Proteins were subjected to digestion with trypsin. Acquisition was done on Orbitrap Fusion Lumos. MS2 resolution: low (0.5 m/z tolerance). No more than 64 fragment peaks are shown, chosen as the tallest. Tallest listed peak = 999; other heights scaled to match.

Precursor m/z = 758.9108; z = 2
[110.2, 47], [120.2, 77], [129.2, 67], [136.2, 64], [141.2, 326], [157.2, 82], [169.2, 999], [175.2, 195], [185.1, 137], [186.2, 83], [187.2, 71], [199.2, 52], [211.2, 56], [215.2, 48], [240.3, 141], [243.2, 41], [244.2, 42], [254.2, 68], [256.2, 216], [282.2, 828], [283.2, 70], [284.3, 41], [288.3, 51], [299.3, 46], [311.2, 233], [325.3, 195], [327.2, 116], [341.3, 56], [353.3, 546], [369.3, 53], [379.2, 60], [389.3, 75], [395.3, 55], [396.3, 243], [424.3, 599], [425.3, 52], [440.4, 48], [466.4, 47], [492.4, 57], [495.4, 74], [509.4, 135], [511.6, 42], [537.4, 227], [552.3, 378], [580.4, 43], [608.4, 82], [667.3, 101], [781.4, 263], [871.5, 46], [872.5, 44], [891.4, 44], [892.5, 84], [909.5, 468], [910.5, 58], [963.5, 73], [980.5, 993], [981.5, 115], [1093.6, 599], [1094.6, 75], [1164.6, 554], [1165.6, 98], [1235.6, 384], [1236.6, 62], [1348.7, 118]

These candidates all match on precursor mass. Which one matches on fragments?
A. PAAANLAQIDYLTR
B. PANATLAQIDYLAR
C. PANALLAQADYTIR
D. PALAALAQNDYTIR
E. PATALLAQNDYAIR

Result: D, PALAALAQNDYTIR.

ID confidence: almost certain, 99%
Fragment annotation: imm. Y = 136.2; a2 = 141.2; y1-H2O = 157.2; b2 = 169.2; y1 = 175.2; a3 = 254.2; b3 = 282.2; y2 = 288.3; a4 = 325.3; b4 = 353.3; y3 = 389.3; a5 = 396.3; b5 = 424.3; b5 iso1 = 425.3; a6 = 509.4; b6 = 537.4; y4 = 552.3; a7 = 580.4; b7 = 608.4; y5 = 667.3; y6 = 781.4; y7-H2O = 891.4; y7-NH3 = 892.5; y7 = 909.5; y7 iso1 = 910.5; y8-NH3 = 963.5; y8 = 980.5; y8 iso1 = 981.5; y9 = 1093.6; y9 iso1 = 1094.6; y10 = 1164.6; y10 iso1 = 1165.6; y11 = 1235.6; y11 iso1 = 1236.6; y12 = 1348.7